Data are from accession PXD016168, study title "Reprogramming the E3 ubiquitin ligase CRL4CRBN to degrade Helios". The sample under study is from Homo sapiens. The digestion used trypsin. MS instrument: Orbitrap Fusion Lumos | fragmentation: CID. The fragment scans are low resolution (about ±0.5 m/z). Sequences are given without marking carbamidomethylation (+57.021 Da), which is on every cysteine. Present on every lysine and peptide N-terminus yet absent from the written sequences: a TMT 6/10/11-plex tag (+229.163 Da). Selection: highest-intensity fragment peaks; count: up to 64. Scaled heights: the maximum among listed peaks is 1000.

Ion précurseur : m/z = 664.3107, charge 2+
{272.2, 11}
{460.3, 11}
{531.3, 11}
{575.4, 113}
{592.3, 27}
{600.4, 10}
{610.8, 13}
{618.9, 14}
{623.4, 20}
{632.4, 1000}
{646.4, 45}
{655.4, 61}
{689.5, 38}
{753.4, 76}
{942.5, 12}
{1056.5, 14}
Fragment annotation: y7+ = 753.4, b2+ +TE = 460.3, b3+ +D = 575.4, b6+ +YGM[Oxidation] = 942.5, precursor-H2O++ = 655.4
Proposed peptide: TEDYGM[Oxidation]GPGR (prob. 0.90)
Mods: oxidation on M6
Chemical formula: C52[13C]4H87N14[15N]O20S
Theoretical neutral mass: 1326.6077 Da
Precursor mass error: -0.6 ppm
Intensity explained: 19%
Protein's organism: Homo sapiens
Residues the ladder does not order: T1-E2, Y4-M6, G7-R10